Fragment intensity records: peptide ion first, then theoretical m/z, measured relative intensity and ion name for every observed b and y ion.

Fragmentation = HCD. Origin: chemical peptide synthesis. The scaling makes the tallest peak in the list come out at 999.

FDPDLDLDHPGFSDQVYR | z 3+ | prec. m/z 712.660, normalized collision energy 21
175.119: 30 <y1>; 263.103: 429 <b2>; 534.759: 108 <y9²⁺>; 565.309: 23 <y4>; 588.266: 38 <b5>; 603.289: 25 <y10²⁺>; 660.802: 42 <y11²⁺>; 717.344: 69 <y12²⁺>;
767.368: 16 <y6>; 774.857: 160 <y13²⁺>; 831.400: 117 <y14²⁺>; 888.913: 123 <y15²⁺>; 937.439: 999 <y16²⁺>; 994.953: 68 <y17²⁺>; 1068.511: 41 <y9>

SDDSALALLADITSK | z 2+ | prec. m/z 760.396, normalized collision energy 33
147.113: 309 <y1>; 203.066: 287 <b2>; 234.145: 195 <y2>; 318.093: 360 <b3>; 335.193: 501 <y3>; 405.125: 135 <b4>; 448.277: 319 <y4>; 476.162: 348 <b5>;
563.304: 367 <y5>; 589.246: 116 <b6>; 634.341: 760 <y6>; 660.284: 184 <b7>; 747.425: 815 <y7>; 773.368: 110 <b8>; 860.509: 959 <y8>; 931.546: 999 <y9>;
1044.630: 571 <y10>; 1115.667: 116 <y11>

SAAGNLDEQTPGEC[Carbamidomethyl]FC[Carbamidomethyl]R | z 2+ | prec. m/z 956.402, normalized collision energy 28
159.076: 38 <b2>; 175.119: 43 <y1>; 230.114: 33 <b3>; 287.135: 23 <b4>; 335.150: 53 <y2>; 401.178: 61 <b5>; 482.218: 60 <y3>; 514.262: 84 <b6>;
629.289: 55 <b7>; 642.249: 122 <y4>; 642.261: 122 <y10²⁺>; 758.332: 39 <b8>; 771.291: 21 <y5>; 828.313: 46 <y6>; 877.367: 16 <y15²⁺>; 886.390: 33 <b9>;
925.365: 999 <y7>; 987.438: 74 <b10>; 1026.413: 284 <y8>; 1154.472: 118 <y9>; 1283.514: 134 <y10>; 1398.541: 197 <y11>; 1511.625: 55 <y12>; 1625.668: 11 <y13>;
1682.690: 15 <y14>

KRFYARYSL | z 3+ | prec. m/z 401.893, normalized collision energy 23
132.102: 562 <y1>; 216.640: 14 <b3²⁺>; 219.134: 192 <y2>; 298.171: 40 <b4²⁺>; 382.197: 42 <y3>; 411.740: 116 <b6²⁺>; 460.237: 47 <y7²⁺>; 493.272: 102 <b7²⁺>;
536.788: 690 <b8²⁺>; 538.288: 999 <y8²⁺>; 538.298: 999 <y4>; 609.336: 681 <y5>; 772.399: 108 <y6>; 919.467: 59 <y7>

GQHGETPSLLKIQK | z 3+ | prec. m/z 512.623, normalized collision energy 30
147.113: 754 <y1>; 186.087: 306 <b2>; 275.171: 271 <y2>; 305.633: 83 <b6²⁺>; 315.221: 208 <y5²⁺>; 323.146: 408 <b3>; 354.159: 329 <b7²⁺>; 371.763: 182 <y6²⁺>;
388.255: 402 <y3>; 397.675: 172 <b8²⁺>; 454.217: 227 <b9²⁺>; 463.805: 881 <y8²⁺>; 509.210: 272 <b5>; 514.329: 270 <y9²⁺>; 516.350: 774 <y4>; 607.361: 656 <y11²⁺>;
610.258: 843 <b6>; 629.434: 908 <y5>; 631.349: 121 <b12²⁺>; 675.891: 999 <y12²⁺>; 695.378: 156 <b13²⁺>; 742.519: 450 <y6>; 794.343: 380 <b8>; 829.551: 406 <y7>;
907.427: 319 <b9>; 926.603: 305 <y8>; 1020.511: 183 <b10>

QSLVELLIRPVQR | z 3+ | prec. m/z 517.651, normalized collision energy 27
175.119: 17 <y1>; 216.098: 38 <b2>; 250.153: 4 <y4²⁺>; 328.204: 24 <y5²⁺>; 329.182: 21 <b3>; 384.746: 43 <y6²⁺>; 428.250: 4 <b4>; 441.288: 119 <y7²⁺>;
497.830: 320 <y8²⁺>; 499.299: 36 <y4>; 562.351: 999 <y9²⁺>; 611.885: 517 <y10²⁺>; 668.427: 302 <y11²⁺>; 711.943: 140 <y12²⁺>

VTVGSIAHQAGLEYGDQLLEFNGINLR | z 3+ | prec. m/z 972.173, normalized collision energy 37
175.119: 322 <y1>; 201.123: 267 <b2>; 288.203: 140 <y2>; 357.213: 44 <b4>; 402.246: 250 <y3>; 444.245: 27 <b5>; 511.275: 68 <b11²⁺>; 515.330: 55 <y4>;
538.298: 20 <y9²⁺>; 557.329: 35 <b6>; 572.352: 487 <y5>; 628.366: 24 <b7>; 632.338: 62 <b13²⁺>; 686.394: 456 <y6>; 765.425: 169 <b8>; 833.463: 895 <y7>;
893.484: 240 <b9>; 920.465: 27 <b18²⁺>; 947.489: 42 <y16²⁺>; 962.505: 971 <y8>; 964.521: 476 <b10>; 1021.543: 239 <b11>; 1075.589: 999 <y9>; 1134.627: 236 <b12>;
1188.674: 276 <y10>; 1263.669: 387 <b13>; 1316.732: 95 <y11>; 1426.733: 58 <b14>; 1431.759: 29 <y12>; 1483.754: 25 <b15>; 1488.781: 109 <y13>; 1598.781: 63 <b16>;
1651.844: 38 <y14>; 1726.839: 31 <b17>